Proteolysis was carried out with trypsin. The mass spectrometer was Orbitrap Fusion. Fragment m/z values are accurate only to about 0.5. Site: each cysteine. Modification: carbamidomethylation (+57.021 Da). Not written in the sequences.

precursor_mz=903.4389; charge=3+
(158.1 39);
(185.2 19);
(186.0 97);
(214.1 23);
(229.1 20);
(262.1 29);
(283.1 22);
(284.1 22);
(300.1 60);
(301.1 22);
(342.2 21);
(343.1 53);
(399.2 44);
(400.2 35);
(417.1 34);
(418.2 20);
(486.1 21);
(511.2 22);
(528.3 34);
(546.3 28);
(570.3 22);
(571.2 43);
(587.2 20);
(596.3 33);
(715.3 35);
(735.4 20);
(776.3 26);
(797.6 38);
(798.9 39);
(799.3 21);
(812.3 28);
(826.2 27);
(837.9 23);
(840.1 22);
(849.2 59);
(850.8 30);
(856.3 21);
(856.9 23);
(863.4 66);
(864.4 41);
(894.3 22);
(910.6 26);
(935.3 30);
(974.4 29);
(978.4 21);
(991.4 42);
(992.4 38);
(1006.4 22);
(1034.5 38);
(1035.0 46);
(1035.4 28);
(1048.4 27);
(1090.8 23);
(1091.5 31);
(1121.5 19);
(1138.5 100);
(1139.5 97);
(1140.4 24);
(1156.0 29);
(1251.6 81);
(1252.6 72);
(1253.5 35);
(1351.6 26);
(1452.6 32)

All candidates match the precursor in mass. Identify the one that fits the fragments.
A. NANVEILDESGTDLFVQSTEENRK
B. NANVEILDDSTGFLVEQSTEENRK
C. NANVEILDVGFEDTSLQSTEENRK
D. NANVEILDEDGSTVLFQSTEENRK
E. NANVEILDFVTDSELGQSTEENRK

The peptide is NANVEILDEDGSTVLFQSTEENRK (D). Ion matches (b and y): 15 for A, 13 for B, 14 for C, 18 for D and 15 for E.

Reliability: near certain
What each peak is:
* 417.1 = y3
* 546.3 = y4
* 776.3 = y6
* 863.4 = y7
* 991.4 = y8
* 1138.5 = y9
* 1251.6 = y10
* 798.9 = y14++
* 856.3 = y15++
* 571.2 = y15+++
* 978.4 = y17++
* 1035.0 = y18++
* 1091.5 = y19++
* 1156.0 = y20++
* 186.0 = b2
* 300.1 = b3
* 399.2 = b4
* 528.3 = b5
* 974.4 = y8-NH3
* 1121.5 = y9-NH3
* 283.1 = b3-NH3
* 511.2 = b5-NH3
* 158.1 = a2
* 864.4 = y7 M+1
* 1252.6 = y10 M+1